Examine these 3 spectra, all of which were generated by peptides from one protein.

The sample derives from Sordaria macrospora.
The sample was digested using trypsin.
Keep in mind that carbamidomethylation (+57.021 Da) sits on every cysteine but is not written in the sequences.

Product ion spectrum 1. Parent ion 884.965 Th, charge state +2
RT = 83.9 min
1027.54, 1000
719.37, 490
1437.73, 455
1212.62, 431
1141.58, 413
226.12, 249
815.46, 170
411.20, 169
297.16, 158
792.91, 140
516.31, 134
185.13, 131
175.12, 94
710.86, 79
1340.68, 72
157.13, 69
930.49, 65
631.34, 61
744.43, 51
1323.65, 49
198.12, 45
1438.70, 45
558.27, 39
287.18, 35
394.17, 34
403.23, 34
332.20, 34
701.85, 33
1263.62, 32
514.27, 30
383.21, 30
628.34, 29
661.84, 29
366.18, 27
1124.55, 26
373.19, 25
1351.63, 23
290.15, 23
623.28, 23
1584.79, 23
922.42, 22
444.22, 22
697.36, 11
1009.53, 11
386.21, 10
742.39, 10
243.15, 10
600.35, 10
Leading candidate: ALFPQANPDALDLLDR
Chance of being right: 99%
Annotated peaks: a2 157.13, y1 175.12, b2 185.13, internal PQ-28 198.12, internal PQ 226.12, y2 290.15, internal PQA 297.16, b3 332.20, internal FPQ 373.19, y3-17 386.21, y3 403.23, internal PQAN 411.20, internal FPQA 444.22, y9^2 514.27, y4 516.31, a6 600.35, internal PQANPD 623.28, b6 628.34, y5 631.34, y12-18^2 661.84, y13-17^2 710.86, y13^2 719.37, b7 742.39, y6 744.43, y14^2 792.91, y7 815.46, y8 930.49, y9-18 1009.53, y9 1027.54, y10-17 1124.55, y10 1141.58, y11 1212.62, y12-17 1323.65, y12 1340.68, y13 1437.73, y14 1584.79

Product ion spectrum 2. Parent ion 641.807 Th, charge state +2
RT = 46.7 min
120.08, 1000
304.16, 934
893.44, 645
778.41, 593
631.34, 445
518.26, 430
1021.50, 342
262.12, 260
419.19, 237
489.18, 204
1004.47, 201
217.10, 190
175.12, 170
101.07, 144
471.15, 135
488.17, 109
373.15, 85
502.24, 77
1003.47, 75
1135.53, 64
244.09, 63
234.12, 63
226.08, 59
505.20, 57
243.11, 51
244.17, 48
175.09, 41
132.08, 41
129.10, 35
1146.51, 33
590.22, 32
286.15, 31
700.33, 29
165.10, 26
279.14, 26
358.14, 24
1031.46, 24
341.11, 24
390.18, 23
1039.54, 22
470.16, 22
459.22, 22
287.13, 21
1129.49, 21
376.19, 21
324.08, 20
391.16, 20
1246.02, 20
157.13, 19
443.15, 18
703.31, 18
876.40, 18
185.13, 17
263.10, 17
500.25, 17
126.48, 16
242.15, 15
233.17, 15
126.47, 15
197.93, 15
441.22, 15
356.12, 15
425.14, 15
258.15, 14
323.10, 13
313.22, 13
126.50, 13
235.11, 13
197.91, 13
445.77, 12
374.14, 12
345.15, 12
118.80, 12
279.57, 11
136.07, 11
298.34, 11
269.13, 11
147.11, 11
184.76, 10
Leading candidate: FNQDFIVDER
Chance of being right: 99%
Annotated peaks: Q immonium 101.07, F immonium 120.08, y1 175.12, a2 234.12, internal DF-28 235.11, internal NQ 243.11, internal QD 244.09, b2 262.12, internal DF 263.10, y2-18 286.15, y2-17 287.13, y2 304.16, internal NQD 358.14, b3-17 373.15, internal DFI 376.19, b3 390.18, internal QDF 391.16, y3 419.19, b4-17 488.17, y8-18^2 502.24, b4 505.20, y4 518.26, y5 631.34, y6 778.41, y7 893.44, y8-17 1004.47, y8 1021.50, y9 1135.53

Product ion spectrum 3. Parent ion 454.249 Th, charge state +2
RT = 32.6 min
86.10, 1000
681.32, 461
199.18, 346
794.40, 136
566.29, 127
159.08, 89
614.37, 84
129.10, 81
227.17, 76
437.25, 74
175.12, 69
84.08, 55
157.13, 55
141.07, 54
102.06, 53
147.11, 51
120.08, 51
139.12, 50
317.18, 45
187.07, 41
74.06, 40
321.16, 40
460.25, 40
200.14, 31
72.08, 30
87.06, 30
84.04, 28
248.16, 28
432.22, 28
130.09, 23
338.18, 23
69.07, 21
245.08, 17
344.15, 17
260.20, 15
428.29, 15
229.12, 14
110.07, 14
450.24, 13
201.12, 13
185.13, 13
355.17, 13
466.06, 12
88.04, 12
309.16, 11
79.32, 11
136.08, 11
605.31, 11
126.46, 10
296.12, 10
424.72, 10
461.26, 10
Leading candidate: ILDEVYR
Chance of being right: 99%
Annotated peaks: V immonium 72.08, E-18 immonium 84.04, L/I immonium 86.10, D immonium 88.04, E immonium 102.06, Y immonium 136.08, y1 175.12, a2 199.18, internal LD-28 201.12, b2 227.17, internal LD 229.12, internal DE 245.08, y2-17 321.16, y2 338.18, internal DEV 344.15, y3 437.25, y4 566.29, y5 681.32, y6 794.40

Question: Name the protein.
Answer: Mitogen-activated protein kinase (mak1, A0A8S8ZXR9).

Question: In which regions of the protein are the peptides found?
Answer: FNQDFIVDER (13-22), ALFPQANPDALDLLDR (278-293), ILDEVYR (347-353).

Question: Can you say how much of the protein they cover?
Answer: Residues covered: 33; residues in the protein: 413; coverage: 8%.